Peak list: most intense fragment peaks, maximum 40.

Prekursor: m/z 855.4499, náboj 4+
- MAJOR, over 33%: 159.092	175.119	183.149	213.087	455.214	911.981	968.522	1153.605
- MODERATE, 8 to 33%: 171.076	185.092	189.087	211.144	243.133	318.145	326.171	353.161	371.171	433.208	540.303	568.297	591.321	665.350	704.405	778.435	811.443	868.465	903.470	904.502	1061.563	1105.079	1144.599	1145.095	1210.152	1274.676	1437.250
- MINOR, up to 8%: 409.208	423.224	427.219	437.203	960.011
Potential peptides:
#1 STFPLPDLELPSWLSNGNYRVQSILSSGGKR, near certain, 99%
Chemical formula: C153H240N42O47
Calculated mass: 3417.7681 Da
Intensity explained: 94%
Bonds covered: 15 of 30
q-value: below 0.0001
Protein: GM2 activator protein (GM2A, Q3S4D6)
Position in protein: 150-180
Precursor neutral mass: 3417.770 Da
Residues whose order the peaks leave open: S1-T2, F3-P4, P6-L8, G17-I24, S26-K30
Peak assignments: y21^2 = 1153.605; y17^2 = 911.981; imm. W = 159.092; PDLE internal = 455.214; PD internal = 213.087; PL-28 internal = 183.149; y18^2 = 968.522; y1 = 175.119; LPD internal = 326.171; PDLEL internal = 568.297; b3-18 = 318.145; y16^2 = 868.465; y21-17^2 = 1145.095; y15^2 = 811.443; y6 = 591.321; PL internal = 211.144; y20^2 = 1105.079; PLPDLE internal = 665.350; y22^2 = 1210.152; y19^2 = 1061.563; y7 = 704.405; y17-17^2 = 903.470; PS internal = 185.092; b2-18 = 171.076; PSW internal = 371.171; PSW-18 internal = 353.161; b4 = 433.208; LE internal = 243.133; y21-18^2 = 1144.599; y23^2 = 1274.676; y26^2 = 1437.250; b2 = 189.087; ELPS internal = 427.219; PLPD internal = 423.224; y18-17^2 = 960.011

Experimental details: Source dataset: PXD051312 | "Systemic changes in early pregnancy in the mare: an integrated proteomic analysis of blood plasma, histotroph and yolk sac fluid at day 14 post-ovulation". Sample species: Equus caballus. Cleaved with trypsin. Fragmentation by HCD.